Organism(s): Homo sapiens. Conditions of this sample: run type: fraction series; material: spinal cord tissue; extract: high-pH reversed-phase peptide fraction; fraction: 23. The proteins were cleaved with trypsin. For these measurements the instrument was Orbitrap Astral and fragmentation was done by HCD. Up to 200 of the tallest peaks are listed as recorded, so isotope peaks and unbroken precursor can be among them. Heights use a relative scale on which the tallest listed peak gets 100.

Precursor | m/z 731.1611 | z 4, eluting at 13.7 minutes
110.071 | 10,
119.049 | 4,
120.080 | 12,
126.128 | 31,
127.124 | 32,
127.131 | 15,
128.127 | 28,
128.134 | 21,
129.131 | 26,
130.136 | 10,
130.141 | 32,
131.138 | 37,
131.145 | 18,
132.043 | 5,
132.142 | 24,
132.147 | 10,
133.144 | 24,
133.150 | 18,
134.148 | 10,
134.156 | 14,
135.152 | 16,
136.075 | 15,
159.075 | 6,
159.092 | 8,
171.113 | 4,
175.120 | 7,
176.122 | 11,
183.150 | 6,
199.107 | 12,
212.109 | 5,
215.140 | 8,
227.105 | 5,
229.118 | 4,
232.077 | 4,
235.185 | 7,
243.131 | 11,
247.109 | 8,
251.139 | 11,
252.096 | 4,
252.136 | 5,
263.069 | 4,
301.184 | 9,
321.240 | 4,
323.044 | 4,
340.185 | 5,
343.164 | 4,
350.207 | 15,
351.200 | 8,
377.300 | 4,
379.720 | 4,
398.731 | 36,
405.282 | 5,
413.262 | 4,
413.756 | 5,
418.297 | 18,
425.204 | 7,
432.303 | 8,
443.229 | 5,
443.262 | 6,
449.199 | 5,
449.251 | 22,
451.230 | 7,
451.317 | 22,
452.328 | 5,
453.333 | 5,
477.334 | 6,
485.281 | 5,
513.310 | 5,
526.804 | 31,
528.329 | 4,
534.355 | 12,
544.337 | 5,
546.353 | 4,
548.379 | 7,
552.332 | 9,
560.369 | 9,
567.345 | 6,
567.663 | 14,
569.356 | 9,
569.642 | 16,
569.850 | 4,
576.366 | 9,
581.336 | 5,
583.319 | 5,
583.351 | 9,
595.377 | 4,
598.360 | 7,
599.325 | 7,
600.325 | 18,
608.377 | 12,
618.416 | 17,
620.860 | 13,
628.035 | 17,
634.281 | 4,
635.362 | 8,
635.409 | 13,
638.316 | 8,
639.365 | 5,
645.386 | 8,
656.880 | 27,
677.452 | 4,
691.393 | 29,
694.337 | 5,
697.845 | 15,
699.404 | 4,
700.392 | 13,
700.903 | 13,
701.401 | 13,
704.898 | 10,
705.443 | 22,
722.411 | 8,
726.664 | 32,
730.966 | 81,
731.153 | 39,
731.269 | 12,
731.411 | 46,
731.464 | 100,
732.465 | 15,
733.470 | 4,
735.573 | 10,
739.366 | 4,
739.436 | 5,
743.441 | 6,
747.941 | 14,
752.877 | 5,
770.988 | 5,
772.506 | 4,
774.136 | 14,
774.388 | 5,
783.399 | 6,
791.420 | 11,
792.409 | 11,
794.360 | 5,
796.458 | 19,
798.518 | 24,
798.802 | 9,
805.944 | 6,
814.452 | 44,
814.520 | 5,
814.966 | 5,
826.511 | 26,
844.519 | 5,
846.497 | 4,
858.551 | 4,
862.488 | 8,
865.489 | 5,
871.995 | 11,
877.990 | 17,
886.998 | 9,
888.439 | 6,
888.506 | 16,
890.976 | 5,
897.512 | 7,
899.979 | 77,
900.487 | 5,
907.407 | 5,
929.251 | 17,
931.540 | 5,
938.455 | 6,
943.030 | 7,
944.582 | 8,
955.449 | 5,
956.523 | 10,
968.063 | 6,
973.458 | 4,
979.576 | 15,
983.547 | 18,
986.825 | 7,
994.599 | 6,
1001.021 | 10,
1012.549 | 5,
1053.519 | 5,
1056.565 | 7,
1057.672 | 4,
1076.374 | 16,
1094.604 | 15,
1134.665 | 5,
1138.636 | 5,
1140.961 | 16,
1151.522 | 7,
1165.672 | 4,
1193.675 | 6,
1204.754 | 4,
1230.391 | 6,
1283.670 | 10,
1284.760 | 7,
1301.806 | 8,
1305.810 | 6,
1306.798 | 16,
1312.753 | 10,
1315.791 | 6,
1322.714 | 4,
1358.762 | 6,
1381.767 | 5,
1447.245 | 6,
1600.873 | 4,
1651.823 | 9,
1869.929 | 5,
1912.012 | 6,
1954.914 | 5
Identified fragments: y1 +K(tmtpro) = 451.317 | y2 +M(ox) = 598.360 | y3 +T = 699.404 | y3++ = 350.207 | y4 +P = 796.458 | y4++ = 398.731 | y5 +T = 897.512 | y5++ = 449.251 | b3 +(tmtpro)-GIT = 576.366 | b5 +LH = 826.511 | b5++ = 413.756 | b7++ +PE = 526.804 | b8 +L = 1165.672 | b8++ = 583.351 | b9 +F = 1312.753 | b9++ = 656.880 | b10++ +S = 700.392 | b12++ +ID = 814.452 | b14++ +NG = 899.979 | b15 +L = 1912.012 | b15++ = 956.523 | y2-CH4SO = 534.355 | y2-NH3 = 581.336 | y9-NH3++ = 639.365 | b10-H2O = 1381.767 | b10-H2O++ = 691.393 | b11-H2O++ = 747.941 | b14-H2O++ = 890.976 | a3 = 548.379 | a5 = 798.518 | a9 = 1284.760 | precursor-H2O++++ = 726.664 | internal PEL = 340.185 | Imm-H = 110.071 | Imm-F = 120.080 | tag reporter = 126.128 | tag reporter = 127.124 | tag reporter = 127.131 | tag reporter = 128.127 | tag reporter = 128.134 | tag reporter = 129.131 | tag reporter = 130.136 | tag reporter = 130.141 | tag reporter = 131.138 | tag reporter = 131.145 | tag reporter = 132.142 | tag reporter = 132.147 | tag reporter = 133.144 | tag reporter = 133.150 | tag reporter = 134.148 | tag reporter = 134.156 | tag reporter = 135.152 | b14++ 13C = 900.487
Peptide call: (tmtpro)-GITLHPELFSIDNGLLTPTM(ox)K(tmtpro)
Confidence: confident
PTMs: a TMTpro tag on the N-terminus, oxidation on M20 and a TMTpro tag on K21
Monoisotopic mass: 2920.6229 Da
Precursor error: -2.6 ppm
Explained intensity: 41%
Cleavages seen: 14 of 20